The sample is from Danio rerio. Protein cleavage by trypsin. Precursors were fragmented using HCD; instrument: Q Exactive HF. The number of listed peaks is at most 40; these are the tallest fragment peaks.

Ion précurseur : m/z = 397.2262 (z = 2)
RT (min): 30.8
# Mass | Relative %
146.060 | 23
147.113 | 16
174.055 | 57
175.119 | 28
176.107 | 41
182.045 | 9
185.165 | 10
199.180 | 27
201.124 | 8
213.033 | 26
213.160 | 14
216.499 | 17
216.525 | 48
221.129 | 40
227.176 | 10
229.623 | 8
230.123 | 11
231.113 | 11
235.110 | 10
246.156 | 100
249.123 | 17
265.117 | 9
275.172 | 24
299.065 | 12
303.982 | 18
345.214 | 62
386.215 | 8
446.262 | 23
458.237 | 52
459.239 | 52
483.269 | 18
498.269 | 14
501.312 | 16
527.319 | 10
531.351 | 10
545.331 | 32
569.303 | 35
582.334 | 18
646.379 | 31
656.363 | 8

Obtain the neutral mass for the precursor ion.
The value is 792.438 Da, the product of (m/z − 1.00728) and 2.

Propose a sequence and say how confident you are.
FTVTPTK - firm, 99%

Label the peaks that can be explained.
- 345.214: y3
- 221.129: a2
- 545.331: y5
- 646.379: y6
- 446.262: y4
- 249.123: b2
- 147.113: y1
- 231.113: b2-H2O
- 527.319: y5-H2O